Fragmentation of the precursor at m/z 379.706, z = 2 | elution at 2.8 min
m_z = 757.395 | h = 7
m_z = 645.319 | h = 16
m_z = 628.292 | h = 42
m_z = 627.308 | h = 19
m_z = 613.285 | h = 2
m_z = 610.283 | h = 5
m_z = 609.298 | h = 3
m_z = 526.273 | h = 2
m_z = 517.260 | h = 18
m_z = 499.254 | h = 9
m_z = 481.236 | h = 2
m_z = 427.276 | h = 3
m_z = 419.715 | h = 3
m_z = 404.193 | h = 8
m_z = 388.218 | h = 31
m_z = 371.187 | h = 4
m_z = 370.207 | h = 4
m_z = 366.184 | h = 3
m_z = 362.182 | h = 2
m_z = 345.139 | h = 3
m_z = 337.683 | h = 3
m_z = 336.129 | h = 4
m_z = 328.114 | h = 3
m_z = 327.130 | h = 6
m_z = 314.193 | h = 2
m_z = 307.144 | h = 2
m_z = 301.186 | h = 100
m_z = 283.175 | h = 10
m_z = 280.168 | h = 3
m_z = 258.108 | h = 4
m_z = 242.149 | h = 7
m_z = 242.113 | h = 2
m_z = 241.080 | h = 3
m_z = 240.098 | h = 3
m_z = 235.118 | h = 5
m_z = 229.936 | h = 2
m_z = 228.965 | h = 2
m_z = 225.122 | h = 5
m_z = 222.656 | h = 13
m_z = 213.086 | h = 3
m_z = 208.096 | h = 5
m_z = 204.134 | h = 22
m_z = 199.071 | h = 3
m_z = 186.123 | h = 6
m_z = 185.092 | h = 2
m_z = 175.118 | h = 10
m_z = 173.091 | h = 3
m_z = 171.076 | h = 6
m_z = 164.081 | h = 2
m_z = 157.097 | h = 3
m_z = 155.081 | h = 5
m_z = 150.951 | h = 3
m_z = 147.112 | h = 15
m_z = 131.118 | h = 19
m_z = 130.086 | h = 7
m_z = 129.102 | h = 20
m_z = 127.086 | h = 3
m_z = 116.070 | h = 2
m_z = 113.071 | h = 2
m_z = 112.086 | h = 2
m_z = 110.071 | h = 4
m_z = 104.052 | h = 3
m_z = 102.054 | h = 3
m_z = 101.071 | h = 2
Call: IQESPGK
Estimated confidence: almost certain, 99%
Modified residues: none
Theoretical neutral mass: 757.3970 Da
Explained intensity: 71%
Bond coverage: 6 of 6
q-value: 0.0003
Precursor neutral mass: 757.397 Da
Stretches of unproven order: none
Assignments: 301.186 = y3; 628.292 = y6-NH3; 388.218 = y4; 204.134 = y2; 129.102 = y1-H2O; 627.308 = y6-H2O; 517.260 = y5; 645.319 = y6; 147.112 = y1; 283.175 = y3-H2O; 499.254 = y5-H2O; 242.149 = b2; 130.086 = y1-NH3; 186.123 = y2-H2O; 327.130 = int. QES-H2O; 155.081 = int. PG; 225.122 = b2-NH3; 370.207 = y4-H2O; 258.108 = int. QE; 345.139 = int. QES; 102.054 = E immonium; 127.086 = int. PG-CO; 240.098 = int. QE-H2O; 157.097 = int. SP-CO; 185.092 = int. SP; 242.113 = int. SPG; 101.071 = Q immonium

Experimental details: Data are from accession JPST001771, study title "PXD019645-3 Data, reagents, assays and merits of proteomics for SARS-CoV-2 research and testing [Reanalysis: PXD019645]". Experimental condition: material: cells. Proteolysis was carried out with trypsin. Instrument = Orbitrap Fusion Lumos.